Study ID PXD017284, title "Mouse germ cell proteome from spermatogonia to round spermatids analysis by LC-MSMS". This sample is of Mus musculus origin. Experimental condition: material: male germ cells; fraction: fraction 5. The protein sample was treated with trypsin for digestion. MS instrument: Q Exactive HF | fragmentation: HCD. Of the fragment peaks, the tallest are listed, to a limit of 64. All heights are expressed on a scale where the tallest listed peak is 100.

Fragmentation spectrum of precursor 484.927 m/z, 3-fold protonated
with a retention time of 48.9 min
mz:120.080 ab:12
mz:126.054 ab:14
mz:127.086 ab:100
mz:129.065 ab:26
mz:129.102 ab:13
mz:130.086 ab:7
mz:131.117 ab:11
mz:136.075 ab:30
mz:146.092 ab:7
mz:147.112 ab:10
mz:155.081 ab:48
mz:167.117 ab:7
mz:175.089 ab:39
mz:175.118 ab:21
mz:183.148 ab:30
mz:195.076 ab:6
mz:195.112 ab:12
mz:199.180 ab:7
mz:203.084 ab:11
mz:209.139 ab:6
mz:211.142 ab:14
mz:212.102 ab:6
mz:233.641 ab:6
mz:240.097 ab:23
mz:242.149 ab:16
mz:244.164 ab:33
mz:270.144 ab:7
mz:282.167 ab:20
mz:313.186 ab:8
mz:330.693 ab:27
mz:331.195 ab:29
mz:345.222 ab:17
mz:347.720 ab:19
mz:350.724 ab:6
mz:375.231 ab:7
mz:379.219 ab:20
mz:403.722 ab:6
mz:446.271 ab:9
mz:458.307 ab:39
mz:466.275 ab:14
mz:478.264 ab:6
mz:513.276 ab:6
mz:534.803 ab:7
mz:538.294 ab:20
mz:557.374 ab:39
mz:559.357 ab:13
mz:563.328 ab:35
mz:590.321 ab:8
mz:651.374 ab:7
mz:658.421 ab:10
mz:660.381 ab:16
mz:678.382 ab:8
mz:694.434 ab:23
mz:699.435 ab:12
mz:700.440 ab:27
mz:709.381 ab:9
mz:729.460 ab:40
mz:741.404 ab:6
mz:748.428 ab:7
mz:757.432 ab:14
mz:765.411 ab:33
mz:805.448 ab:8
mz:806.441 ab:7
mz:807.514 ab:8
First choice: QQQC[Carbamidomethyl]TLHVLGLR
Confidence in the match: 99%
Modified residues: carbamidomethylation on C4; Calculated monoisotopic mass: 1451.7667 Da; Intensity explained: 19%; Backbone bonds with an ion: 7 of 11; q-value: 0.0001; Residues the ladder does not order: C4-T5, G10-L11
Peak labels: 458.307: y4, 557.374: y5, 694.434: y6, 240.097: b2-17, 175.118: y1, 347.720: y6(2+), 345.222: y3, 446.271: y8-17(2+), 807.514: y7, 590.321: y10-17(2+), 534.803: y9(2+)
Likely interfering peptide: IQAVLALSR [z=2] - 242.149: b2, 313.186: b3, 375.231: y3, 559.357: y5, 658.421: y6, 729.460: y7